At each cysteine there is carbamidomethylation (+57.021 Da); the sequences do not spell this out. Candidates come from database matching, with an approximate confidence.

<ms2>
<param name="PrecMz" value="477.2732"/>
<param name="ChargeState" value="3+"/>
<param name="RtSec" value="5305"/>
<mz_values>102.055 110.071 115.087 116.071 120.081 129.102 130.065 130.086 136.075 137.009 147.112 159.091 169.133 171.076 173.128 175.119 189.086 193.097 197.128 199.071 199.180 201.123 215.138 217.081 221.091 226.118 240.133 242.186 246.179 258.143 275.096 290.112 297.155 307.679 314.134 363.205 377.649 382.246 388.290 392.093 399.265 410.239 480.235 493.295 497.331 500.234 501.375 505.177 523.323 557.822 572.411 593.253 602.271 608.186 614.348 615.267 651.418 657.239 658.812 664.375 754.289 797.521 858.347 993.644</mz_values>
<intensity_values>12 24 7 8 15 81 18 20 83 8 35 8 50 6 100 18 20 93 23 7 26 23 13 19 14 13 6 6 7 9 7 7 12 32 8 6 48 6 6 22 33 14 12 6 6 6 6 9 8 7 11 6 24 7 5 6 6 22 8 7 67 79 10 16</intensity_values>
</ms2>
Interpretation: GYSEPVPQAILKK 99%
Modifications: none; Molecular formula: C66H108N16O19; Calculated monoisotopic mass: 1428.7977 Da; Precursor mass error: +0.1 ppm; Explained intensity: 42%; Cleavages seen: 7 of 12; Observed mass: 1428.798 Da; Residues the ladder does not order: G1-Y2, S3-E4, P5-V6, P7-Q8, L11-K12
Assigned peaks:
193.10  a2
136.08  Y immonium
129.10  y1-18
797.52  y7
147.11  y1
399.27  y7^2+
130.09  y1-17
993.64  y9
410.24  int. PQAI
221.09  b2
102.06  E immonium
297.16  int. PQA
572.41  y5
523.32  int. PQAIL
314.13  int. SEP
290.11  b3-18
388.29  y3
501.38  y4
651.42  int. PQAILK

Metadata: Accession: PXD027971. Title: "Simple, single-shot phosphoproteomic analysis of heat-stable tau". Species listed for the study: Macaca mulatta and Rattus norvegicus. Protease used: trypsin. The instrument in this experiment was Q Exactive.